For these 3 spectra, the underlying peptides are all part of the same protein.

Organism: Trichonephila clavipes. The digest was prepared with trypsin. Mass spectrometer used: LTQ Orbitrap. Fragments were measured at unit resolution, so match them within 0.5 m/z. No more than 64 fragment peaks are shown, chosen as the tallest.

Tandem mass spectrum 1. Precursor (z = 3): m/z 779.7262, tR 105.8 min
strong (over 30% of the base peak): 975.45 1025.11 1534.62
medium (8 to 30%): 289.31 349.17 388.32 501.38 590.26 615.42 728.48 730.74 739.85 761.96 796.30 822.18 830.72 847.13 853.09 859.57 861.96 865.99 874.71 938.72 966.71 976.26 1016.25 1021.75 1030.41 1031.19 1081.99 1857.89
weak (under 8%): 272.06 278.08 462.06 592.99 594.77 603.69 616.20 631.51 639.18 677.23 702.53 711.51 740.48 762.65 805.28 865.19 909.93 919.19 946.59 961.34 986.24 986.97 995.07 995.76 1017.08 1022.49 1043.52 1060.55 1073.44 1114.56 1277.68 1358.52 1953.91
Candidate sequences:
1. NYALQSGLNSSAANSMLNLVNR | 0.99
Peak identities: b2 at 278.08 | y2 at 289.31 | b3 at 349.17 | y3 at 388.32 | y4 at 501.38 | b5 at 590.26 | y11-H2O(2+) at 592.99 | b12-H2O(2+) at 594.77 | y5 at 615.42 | y6-NH3 at 711.51 | y6 at 728.48 | b15(2+) at 739.85 | b16-H2O(2+) at 796.30 | b16(2+) at 805.28 | y16-H2O(2+) at 822.18 | b17-H2O(2+) at 853.09 | y7 at 859.57 | b17(2+) at 861.96 | y17(2+) at 874.71 | b18-H2O(2+) at 909.93 | b18(2+) at 919.19 | y18(2+) at 938.72 | y8 at 946.59 | b19-H2O(2+) at 966.71 | b19(2+) at 975.45 | y19-H2O(2+) at 986.24 | y19(2+) at 995.07 | b20-H2O(2+) at 1016.25 | y20-H2O(2+) at 1021.75 | b20(2+) at 1025.11 | y20(2+) or b10-H2O at 1030.41 | y9-NH3 at 1043.52 | y9 at 1060.55 | b21(2+) at 1081.99 | y10-NH3 at 1114.56 | b13 at 1277.68

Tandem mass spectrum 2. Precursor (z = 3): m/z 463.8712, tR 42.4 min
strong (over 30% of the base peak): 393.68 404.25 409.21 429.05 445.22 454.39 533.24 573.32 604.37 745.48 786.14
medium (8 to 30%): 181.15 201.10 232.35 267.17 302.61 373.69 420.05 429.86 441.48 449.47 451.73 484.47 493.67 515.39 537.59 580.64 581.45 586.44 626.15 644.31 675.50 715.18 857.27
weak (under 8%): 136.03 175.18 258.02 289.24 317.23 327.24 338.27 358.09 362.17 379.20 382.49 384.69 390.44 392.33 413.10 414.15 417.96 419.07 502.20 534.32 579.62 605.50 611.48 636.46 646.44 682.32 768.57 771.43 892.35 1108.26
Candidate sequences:
1. GGDSGAGAAAAAEDGGR | 0.99
Peak identities: y1 at 175.18 | y2 at 232.35 | y5(2+) at 267.17 | y3 at 289.24 | y6(2+) at 302.61 | b4 at 317.23 | y7(2+) at 338.27 | y8(2+) at 373.69 | b11-H2O(2+) at 384.69 | b11(2+) at 393.68 | y4 at 404.25 | y9(2+) at 409.21 | b12(2+) at 429.05 | b6 at 445.22 | b13(2+) at 493.67 | b7 at 502.20 | y5-H2O at 515.39 | y5 at 533.24 | y5 iso1 at 534.32 | y13(2+) at 537.59 | b8 at 573.32 | y14(2+) at 580.64 | y6-H2O at 586.44 | y6 at 604.37 | y6 iso1 at 605.50 | b9 at 644.31 | y7 at 675.50 | b10 at 715.18 | b11 at 786.14 | b12 at 857.27

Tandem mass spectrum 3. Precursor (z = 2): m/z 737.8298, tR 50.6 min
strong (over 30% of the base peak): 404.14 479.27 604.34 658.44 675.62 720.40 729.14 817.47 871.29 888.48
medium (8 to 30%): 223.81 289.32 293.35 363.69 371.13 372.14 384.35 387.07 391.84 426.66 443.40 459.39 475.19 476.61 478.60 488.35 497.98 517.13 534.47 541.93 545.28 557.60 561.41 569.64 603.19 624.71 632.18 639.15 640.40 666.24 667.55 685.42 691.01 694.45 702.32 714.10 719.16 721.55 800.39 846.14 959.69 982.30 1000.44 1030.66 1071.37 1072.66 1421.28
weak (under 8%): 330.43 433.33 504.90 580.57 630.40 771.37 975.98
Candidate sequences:
1. GGDSGAAAAAAAEADGGR | 0.99
Peak identities: y3 at 289.32 | y4 at 404.14 | y5 at 475.19 | a7 at 488.35 | y6 at 604.34 | a9 at 630.40 | b9 at 658.44 | y7 at 675.62 | p-H2O(2+) at 729.14 | b11 at 800.39 | y9 at 817.47 | b12 at 871.29 | y10 at 888.48 | y11 at 959.69 | b13 at 1000.44 | y12 at 1030.66 | b14 at 1071.37

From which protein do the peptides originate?
Major ampullate spidroin 3B variant 3 (MaSp3B3, A0A8X6WIM3).